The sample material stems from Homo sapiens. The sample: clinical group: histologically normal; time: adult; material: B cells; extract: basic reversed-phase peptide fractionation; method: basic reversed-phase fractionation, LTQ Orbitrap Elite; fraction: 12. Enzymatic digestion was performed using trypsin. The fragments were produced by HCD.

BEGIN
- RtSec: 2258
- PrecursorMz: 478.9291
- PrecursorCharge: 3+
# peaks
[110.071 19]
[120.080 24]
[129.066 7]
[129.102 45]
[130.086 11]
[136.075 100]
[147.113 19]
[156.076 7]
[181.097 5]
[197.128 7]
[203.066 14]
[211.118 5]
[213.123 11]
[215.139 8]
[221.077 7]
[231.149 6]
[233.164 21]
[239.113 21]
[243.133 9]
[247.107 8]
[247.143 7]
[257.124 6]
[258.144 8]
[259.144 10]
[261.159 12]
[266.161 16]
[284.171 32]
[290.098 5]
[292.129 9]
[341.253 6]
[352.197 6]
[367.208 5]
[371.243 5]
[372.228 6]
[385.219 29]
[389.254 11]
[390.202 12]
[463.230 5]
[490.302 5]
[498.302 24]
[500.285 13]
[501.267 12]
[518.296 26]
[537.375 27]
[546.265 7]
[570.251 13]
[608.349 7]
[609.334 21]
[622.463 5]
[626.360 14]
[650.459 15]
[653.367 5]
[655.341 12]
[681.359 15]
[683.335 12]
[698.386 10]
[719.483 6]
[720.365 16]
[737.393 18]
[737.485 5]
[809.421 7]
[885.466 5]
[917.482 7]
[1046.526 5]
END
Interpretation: KFLEYQQLTHK
Confidence: firm
Modified residues: none
Elemental formula: C67H103N17O18
Calculated monoisotopic mass: 1433.7667 Da
Backbone bonds with an ion: 8 of 10
Protein's organism: Homo sapiens
Precursor neutral mass: 1433.765 Da
Fragment assignments:
mz,ion
147.113,y1+
284.171,y2+
385.219,y3+
498.302,y4+
626.360,y5+
917.482,y7+
1046.526,y8+
389.254,b3+
518.296,b4+
681.359,b5+
809.421,b6+
129.102,y1-H2O+
130.086,y1-NH3+
266.161,y2-H2O+
367.208,y3-H2O+
608.349,y5-H2O+
609.334,y5-NH3+
737.393,y6-NH3+
259.144,b2-NH3+
371.243,b3-H2O+
372.228,b3-NH3+
500.285,b4-H2O+
501.267,b4-NH3+
490.302,a4+
653.367,a5+
197.128,internal LT-H2O
211.118,internal TH-CO
215.139,internal LT
233.164,internal FL-CO
239.113,internal TH
243.133,internal LE
257.124,internal QQ
261.159,internal FL
292.129,internal YQ
352.197,internal LTH
390.202,internal FLE
110.071,immonium H
120.080,immonium F
136.075,immonium Y